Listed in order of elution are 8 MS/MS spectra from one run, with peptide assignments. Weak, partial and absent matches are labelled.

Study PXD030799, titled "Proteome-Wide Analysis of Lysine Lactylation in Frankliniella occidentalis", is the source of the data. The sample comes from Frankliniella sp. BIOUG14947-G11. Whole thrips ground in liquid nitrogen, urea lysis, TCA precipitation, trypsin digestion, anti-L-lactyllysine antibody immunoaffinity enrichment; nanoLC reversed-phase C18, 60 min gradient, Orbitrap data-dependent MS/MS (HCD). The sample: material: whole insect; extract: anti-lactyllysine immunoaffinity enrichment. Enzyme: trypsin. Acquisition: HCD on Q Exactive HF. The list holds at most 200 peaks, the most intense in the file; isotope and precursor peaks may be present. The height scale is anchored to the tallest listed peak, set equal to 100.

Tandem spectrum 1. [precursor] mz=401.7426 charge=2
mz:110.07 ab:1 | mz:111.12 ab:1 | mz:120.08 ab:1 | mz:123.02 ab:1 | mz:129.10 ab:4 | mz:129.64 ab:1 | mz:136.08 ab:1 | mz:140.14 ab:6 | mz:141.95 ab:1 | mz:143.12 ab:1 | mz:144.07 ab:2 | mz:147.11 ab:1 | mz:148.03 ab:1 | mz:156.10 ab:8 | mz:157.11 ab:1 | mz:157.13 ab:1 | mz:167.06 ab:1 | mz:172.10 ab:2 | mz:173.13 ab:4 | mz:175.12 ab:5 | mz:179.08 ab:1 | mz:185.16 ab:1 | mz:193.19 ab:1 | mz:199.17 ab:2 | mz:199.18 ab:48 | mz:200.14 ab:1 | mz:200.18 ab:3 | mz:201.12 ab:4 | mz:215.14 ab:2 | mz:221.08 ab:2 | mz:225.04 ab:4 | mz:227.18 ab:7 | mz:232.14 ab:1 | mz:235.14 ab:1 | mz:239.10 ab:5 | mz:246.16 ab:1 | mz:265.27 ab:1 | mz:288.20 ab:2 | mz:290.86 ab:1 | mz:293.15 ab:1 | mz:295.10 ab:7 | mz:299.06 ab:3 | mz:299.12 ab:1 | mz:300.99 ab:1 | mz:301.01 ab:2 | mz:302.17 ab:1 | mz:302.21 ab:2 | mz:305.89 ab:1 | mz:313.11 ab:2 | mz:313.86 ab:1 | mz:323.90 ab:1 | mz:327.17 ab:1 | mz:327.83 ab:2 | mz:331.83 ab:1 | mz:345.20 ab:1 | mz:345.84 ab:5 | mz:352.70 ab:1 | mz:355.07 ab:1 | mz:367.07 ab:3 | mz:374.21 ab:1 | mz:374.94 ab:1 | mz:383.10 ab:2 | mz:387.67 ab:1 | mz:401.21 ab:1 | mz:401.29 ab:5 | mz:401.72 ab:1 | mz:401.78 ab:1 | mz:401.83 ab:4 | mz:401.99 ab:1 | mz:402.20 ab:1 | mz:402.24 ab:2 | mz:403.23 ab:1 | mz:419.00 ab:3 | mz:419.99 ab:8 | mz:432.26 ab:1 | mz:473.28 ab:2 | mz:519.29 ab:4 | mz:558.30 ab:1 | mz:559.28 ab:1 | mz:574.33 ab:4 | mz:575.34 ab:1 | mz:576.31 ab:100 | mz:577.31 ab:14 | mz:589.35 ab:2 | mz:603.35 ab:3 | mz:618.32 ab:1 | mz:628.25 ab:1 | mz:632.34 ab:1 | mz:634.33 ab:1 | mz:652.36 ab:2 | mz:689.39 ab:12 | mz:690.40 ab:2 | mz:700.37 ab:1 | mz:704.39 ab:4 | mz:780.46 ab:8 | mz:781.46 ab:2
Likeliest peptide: LIGSK[Lactyl]GR (prob. 80%) or LLGSKER (prob. 5%)
More than one peptide fits the precursor and some of the fragments.
Measured neutral mass: 801.471 Da
Assignments under the best match: 175.12: y1, 199.18: a2, 200.18: a2 13C, 227.18: b2, 232.14: y2, 345.20: y6++, 402.20: int. GSK[Lactyl]G, 432.26: y3, 519.29: y4, 558.30: y5-H2O, 559.28: y5-NH3, 576.31: y5, 577.31: y5 13C, 689.39: y6, 690.40: y6 13C

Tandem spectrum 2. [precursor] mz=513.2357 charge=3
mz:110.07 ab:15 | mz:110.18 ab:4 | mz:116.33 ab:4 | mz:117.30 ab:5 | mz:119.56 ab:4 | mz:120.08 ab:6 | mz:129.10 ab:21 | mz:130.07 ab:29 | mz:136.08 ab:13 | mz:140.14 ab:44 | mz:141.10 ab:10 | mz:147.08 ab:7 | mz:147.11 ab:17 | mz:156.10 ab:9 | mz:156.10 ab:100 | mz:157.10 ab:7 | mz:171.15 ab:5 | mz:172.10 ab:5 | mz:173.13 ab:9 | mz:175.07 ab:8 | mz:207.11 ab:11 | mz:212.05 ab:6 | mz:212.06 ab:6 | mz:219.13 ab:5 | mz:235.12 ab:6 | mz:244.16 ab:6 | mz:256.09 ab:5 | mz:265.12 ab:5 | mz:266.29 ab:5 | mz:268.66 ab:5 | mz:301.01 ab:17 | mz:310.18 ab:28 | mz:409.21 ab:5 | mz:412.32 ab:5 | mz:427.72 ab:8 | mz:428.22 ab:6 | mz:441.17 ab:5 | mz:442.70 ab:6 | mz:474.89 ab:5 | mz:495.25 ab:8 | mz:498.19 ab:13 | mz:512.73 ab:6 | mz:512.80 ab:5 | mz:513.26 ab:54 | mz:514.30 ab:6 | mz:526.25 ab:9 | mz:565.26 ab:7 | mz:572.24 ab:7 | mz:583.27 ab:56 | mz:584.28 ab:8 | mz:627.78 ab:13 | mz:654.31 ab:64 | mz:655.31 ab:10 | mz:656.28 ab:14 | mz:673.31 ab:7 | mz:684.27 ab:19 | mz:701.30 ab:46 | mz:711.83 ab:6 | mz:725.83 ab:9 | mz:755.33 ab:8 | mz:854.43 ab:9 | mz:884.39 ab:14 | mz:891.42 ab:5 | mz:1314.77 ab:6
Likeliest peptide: SSEHGWK[Lactyl]AGSEYK (prob. 90%)
Intensity explained: 42%
Bonds covered: 10 of 12
Measured neutral mass: 1536.685 Da
Assignments: 110.07: imm(H), 129.10: y1-H2O, 136.08: imm(Y), 147.08: a2, 147.11: y1, 175.07: b2, 310.18: y2, 427.72: y7++, 428.22: y7++ 13C, 441.17: b4, 442.70: b7++, 498.19: b5, 526.25: y4, 565.26: y5-H2O, 583.27: y5, 584.28: y5 13C, 654.31: y6, 655.31: y6 13C, 656.28: a6, 673.31: y11-H2O++, 684.27: b6, 725.83: y12++, 854.43: y7, 884.39: b7

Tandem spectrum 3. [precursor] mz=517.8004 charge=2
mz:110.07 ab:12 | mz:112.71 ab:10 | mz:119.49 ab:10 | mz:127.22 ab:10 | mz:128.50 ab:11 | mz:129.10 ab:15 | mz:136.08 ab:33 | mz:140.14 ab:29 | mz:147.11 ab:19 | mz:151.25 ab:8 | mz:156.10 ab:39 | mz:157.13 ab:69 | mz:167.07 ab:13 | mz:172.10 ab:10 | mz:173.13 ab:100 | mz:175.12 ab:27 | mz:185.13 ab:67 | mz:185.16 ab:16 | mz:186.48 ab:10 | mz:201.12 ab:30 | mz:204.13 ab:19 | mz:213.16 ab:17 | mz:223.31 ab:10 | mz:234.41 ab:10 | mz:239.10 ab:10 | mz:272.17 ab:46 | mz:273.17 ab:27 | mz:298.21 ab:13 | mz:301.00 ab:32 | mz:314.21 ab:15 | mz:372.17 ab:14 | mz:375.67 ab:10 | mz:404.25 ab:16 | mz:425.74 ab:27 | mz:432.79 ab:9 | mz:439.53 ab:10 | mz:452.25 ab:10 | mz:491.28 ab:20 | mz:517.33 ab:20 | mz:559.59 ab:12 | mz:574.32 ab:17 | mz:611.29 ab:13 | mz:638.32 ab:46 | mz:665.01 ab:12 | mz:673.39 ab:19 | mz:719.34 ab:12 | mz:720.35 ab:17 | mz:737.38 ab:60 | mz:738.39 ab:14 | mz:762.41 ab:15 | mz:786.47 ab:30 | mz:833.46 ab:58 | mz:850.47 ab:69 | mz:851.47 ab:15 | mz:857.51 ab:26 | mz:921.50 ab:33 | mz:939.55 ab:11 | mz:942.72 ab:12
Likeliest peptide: LALVM[Oxidation]K[Lactyl]SGK (prob. 90%)
Intensity explained: 47%
Bonds covered: 7 of 8
Measured neutral mass: 1033.586 Da
Assignments: 129.10: y1-H2O, 147.11: y1, 157.13: a2, 185.13: b2, 185.16: int. LV-CO, 204.13: y2, 213.16: int. LV, 298.21: b3, 425.74: y7++, 452.25: y8-H2O++, 491.28: y4, 574.32: y5-CH4SO, 638.32: y5, 673.39: y6-CH4SO, 720.35: y6-NH3, 737.38: y6, 738.39: y6 13C, 786.47: y7-CH4SO, 850.47: y7, 851.47: y7 13C, 857.51: y8-CH4SO, 921.50: y8

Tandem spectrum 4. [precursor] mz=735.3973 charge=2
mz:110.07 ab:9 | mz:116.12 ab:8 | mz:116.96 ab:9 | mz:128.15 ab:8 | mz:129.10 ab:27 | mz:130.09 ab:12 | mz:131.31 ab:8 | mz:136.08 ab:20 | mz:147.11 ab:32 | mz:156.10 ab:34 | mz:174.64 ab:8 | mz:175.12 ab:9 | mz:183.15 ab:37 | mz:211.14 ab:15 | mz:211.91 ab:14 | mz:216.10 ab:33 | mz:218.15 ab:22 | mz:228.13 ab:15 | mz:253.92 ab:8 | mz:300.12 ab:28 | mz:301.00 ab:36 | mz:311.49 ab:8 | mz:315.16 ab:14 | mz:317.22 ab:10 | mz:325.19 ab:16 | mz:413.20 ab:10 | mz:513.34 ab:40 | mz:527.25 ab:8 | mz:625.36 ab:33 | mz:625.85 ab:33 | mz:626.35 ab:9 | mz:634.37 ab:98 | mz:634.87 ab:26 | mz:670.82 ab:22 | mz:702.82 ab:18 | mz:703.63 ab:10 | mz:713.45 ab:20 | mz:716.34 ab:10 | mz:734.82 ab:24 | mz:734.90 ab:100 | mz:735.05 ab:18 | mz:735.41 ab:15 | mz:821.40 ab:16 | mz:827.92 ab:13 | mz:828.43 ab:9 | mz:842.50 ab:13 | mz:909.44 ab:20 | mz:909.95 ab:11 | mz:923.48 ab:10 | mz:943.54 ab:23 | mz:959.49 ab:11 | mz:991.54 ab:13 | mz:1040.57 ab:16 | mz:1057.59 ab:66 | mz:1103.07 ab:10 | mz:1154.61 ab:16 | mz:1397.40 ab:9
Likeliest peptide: SDPLNTEK[Lactyl]PVVAK (prob. 90%)
Intensity explained: 50%
Bonds covered: 10 of 12
Measured neutral mass: 1468.780 Da
Assignments: 129.10: y1-H2O, 130.09: y1-NH3, 147.11: y1, 183.15: int. PL-CO, 211.14: int. PL, 216.10: int. NT, 218.15: y2, 228.13: int. LN, 300.12: b3, 317.22: y3, 325.19: int. PLN, 413.20: b4, 513.34: y5, 527.25: b5, 625.36: y11-H2O++, 634.37: y11++, 634.87: y11++ 13C, 713.45: y6, 842.50: y7, 943.54: y8, 1040.57: y9-NH3, 1057.59: y9

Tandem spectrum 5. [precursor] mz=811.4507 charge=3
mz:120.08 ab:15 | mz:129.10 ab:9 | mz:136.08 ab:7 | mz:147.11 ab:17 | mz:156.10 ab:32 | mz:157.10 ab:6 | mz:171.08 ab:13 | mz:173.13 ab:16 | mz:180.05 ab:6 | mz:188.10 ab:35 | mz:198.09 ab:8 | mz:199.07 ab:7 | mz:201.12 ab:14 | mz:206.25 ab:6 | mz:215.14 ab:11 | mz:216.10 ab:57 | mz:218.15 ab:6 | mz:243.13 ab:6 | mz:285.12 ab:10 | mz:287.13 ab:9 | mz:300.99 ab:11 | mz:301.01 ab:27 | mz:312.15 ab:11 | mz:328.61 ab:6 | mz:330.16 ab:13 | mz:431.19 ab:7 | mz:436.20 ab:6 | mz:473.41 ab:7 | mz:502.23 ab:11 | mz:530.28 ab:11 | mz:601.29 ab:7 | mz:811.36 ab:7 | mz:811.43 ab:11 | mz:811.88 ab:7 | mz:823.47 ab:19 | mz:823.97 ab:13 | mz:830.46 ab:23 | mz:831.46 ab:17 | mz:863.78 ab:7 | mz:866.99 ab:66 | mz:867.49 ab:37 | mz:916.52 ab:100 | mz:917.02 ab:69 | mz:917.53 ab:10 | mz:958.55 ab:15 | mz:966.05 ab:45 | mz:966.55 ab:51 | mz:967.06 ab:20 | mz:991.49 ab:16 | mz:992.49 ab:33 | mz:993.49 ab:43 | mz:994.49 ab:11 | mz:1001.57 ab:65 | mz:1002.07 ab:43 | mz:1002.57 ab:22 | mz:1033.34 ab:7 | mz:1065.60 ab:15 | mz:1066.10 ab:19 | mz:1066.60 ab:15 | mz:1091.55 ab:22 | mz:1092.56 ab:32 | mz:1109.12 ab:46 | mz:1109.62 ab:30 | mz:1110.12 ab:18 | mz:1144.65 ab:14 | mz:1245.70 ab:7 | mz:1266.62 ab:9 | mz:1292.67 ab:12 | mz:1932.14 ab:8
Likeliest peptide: NTSQAVVSSLK[Lactyl]TSVKPVVVSSDK (prob. 85%)
Intensity explained: 70%
Bonds covered: 13 of 22
Measured neutral mass: 2431.330 Da
Assignments: 129.10: y1-H2O, 147.11: y1, 173.13: int. SL-CO, 188.10: a2, 198.09: b2-H2O, 199.07: b2-NH3, 201.12: int. SL, 216.10: b2, 285.12: b3-H2O, 287.13: int. SQA, 431.19: b4, 436.20: y4, 502.23: b5, 601.29: b6, 823.47: y15++, 823.97: y15++ 13C, 830.46: y8, 831.46: y8 13C, 866.99: y16++, 867.49: y16++ 13C, 916.52: y17++, 917.02: y17++ 13C, 917.53: y17++ 13C2, 958.55: y9, 966.05: y18++, 966.55: y18++ 13C, 967.06: y18++ 13C2, 1001.57: y19++, 1002.07: y19++ 13C, 1002.57: y19++ 13C2, 1065.60: y20++, 1066.10: y20++ 13C, 1066.60: y20++ 13C2, 1109.12: y21++, 1109.62: y21++ 13C, 1110.12: y21++ 13C2, 1144.65: y11, 1245.70: y12

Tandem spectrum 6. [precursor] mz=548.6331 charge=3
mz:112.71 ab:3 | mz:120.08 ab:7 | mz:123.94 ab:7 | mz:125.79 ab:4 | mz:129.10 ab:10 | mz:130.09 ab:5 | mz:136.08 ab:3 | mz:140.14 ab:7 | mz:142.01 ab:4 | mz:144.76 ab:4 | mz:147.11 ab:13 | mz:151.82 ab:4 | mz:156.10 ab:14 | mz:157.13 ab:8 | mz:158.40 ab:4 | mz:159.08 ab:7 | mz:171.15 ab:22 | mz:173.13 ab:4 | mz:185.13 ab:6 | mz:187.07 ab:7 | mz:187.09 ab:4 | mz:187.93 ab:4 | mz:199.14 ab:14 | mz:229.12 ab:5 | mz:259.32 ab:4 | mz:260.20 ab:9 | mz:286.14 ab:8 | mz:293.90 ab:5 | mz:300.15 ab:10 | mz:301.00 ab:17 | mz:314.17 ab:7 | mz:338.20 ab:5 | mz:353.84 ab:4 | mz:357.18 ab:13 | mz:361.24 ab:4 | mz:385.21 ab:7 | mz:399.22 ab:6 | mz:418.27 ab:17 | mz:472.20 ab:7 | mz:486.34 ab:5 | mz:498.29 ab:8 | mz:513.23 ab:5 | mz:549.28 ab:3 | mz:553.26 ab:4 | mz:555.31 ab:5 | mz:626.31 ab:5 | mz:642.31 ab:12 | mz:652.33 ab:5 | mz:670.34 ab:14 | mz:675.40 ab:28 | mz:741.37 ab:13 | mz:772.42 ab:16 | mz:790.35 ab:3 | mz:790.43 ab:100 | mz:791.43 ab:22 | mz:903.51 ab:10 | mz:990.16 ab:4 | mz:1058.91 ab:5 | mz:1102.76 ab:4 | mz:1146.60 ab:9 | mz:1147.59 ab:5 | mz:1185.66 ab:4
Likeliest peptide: VVDALGDAIDGK[Lactyl]GTIK (prob. 90%)
Intensity explained: 72%
Bonds covered: 13 of 15
Measured neutral mass: 1642.877 Da
Assignments: 129.10: y1-H2O, 130.09: y1-NH3, 147.11: y1, 157.13: int. AL-CO, 159.08: int. GT, 171.15: a2, 185.13: int. AL, 187.07: int. DA, 199.14: b2, 229.12: int. ID, 260.20: y2, 286.14: int. VDA, 300.15: int. DAL, 314.17: b3, 338.20: y6++, 357.18: int. DALG, 361.24: y3, 385.21: b4, 399.22: int. VDAL, 418.27: y4, 498.29: b5, 555.31: b6, 652.33: b7-H2O, 670.34: b7, 675.40: y6, 741.37: b8, 772.42: y7-H2O, 790.43: y7, 791.43: y7 13C, 903.51: y8, 1146.60: y11, 1147.59: y11 13C

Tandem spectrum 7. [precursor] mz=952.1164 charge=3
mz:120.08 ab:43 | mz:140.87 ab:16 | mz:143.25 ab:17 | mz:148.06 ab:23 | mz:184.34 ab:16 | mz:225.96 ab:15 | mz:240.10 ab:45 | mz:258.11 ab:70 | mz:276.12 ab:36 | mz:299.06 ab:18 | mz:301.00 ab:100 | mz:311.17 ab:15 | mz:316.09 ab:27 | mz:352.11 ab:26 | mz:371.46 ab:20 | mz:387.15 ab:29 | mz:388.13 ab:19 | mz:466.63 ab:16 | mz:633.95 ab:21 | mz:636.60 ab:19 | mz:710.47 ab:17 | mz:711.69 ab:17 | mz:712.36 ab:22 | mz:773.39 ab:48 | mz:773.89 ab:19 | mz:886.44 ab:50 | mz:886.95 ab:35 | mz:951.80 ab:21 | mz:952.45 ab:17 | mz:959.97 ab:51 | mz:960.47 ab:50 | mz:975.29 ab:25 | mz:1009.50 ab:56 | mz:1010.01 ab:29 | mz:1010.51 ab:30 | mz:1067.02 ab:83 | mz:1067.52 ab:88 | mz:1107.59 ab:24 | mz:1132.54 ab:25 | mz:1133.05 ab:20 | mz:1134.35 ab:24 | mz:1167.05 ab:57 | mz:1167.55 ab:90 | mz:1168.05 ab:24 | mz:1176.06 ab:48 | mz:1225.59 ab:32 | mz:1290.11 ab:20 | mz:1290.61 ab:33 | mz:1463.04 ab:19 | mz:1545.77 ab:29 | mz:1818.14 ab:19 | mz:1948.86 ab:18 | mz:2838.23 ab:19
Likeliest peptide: GPVGSK[Lactyl]HFAAIHAEAPEFVDMSVEQE (prob. 40%)
Measured neutral mass: 2853.327 Da
Assignments: 120.08: imm(F), 148.06: y1, 258.11: y2-H2O, 276.12: y2, 311.17: b4, 387.15: y3-H2O, 388.13: y3-NH3, 773.39: b15++, 773.89: b15++ 13C, 886.44: b17++, 959.97: b18++, 960.47: b18++ 13C, 1009.50: b19++, 1010.01: b19++ 13C, 1010.51: b19++ 13C2, 1067.02: b20++, 1067.52: b20++ 13C, 1132.54: b21++, 1167.05: b22-H2O++, 1167.55: b22-NH3++, 1168.05: b22-NH3++ 13C, 1176.06: b22++, 1225.59: b23++, 1290.11: b24++, 1290.61: b24++ 13C, 1545.77: b15

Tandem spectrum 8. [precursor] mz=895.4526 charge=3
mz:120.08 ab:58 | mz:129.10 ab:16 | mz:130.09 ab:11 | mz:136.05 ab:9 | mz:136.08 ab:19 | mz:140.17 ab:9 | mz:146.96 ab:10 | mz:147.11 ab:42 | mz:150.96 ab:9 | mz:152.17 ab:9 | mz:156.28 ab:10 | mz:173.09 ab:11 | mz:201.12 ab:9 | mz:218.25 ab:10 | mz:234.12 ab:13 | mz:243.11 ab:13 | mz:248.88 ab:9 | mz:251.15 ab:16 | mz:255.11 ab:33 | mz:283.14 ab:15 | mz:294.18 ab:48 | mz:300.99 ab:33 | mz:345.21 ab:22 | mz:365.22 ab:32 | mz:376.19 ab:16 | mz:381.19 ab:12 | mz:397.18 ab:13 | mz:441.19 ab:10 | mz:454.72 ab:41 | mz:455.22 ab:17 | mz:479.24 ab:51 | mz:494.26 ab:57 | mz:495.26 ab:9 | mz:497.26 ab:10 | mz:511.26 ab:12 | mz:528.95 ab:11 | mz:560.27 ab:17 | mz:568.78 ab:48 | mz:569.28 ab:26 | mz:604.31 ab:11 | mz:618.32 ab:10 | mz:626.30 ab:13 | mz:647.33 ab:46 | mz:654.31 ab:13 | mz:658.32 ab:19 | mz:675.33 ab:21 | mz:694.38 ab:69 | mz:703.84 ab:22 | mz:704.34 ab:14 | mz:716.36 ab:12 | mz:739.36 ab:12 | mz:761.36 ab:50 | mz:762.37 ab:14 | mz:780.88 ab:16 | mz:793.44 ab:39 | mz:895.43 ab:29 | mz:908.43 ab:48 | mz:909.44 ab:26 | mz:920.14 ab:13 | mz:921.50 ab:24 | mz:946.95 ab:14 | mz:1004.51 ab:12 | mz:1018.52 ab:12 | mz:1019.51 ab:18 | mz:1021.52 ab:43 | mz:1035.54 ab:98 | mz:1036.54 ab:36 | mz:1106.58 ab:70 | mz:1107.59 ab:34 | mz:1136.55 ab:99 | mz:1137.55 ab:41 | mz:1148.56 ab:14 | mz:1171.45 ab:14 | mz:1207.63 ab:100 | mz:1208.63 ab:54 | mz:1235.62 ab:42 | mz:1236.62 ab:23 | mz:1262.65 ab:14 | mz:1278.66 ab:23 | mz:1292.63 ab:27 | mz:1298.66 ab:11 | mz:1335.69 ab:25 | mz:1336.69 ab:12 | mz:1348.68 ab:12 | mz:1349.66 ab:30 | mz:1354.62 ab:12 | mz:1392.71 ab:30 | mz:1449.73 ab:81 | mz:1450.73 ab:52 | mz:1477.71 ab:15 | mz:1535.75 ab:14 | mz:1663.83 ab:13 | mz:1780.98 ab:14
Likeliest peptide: LHGGNPANFLDVGGGATANQVK[Lactyl]EAFK (prob. 90%)
Intensity explained: 83%
Bonds covered: 21 of 25
Measured neutral mass: 2683.336 Da
Assignments: 120.08: imm(F), 129.10: y1-H2O, 130.09: y1-NH3, 147.11: y1, 173.09: int. AT, 243.11: int. NQ, 251.15: b2, 283.14: int. NPA, 294.18: y2, 365.22: y3, 376.19: int. FLD, 381.19: b8++, 397.18: int. NPAN, 454.72: b9++, 455.22: b9++ 13C, 479.24: b5, 494.26: y4, 495.26: y4 13C, 511.26: b10++, 560.27: b11-NH3++, 568.78: b11++, 569.28: b11++ 13C, 604.31: y10++, 618.32: b12++, 647.33: b7, 658.32: int. PANFLD, 675.33: b14++, 694.38: y5, 703.84: b15++, 704.34: b15++ 13C, 716.36: y14-H2O++, 739.36: b16++, 761.36: b8, 762.37: b8 13C, 780.88: b17-H2O++, 793.44: y6, 908.43: b9, 909.44: b9 13C, 921.50: y7, 1004.51: b10-NH3, 1018.52: y8-NH3, 1019.51: y19++, 1021.52: b10, 1035.54: y8, 1036.54: y8 13C, 1106.58: y9, 1107.59: y9 13C, 1136.55: b11, 1137.55: b11 13C, 1207.63: y10, 1208.63: y10 13C, 1235.62: b12, 1236.62: b12 13C, 1278.66: y11, 1292.63: b13, 1335.69: y12, 1336.69: y12 13C, 1349.66: b14, 1392.71: y13, 1449.73: y14, 1450.73: y14 13C, 1477.71: b16, 1663.83: y16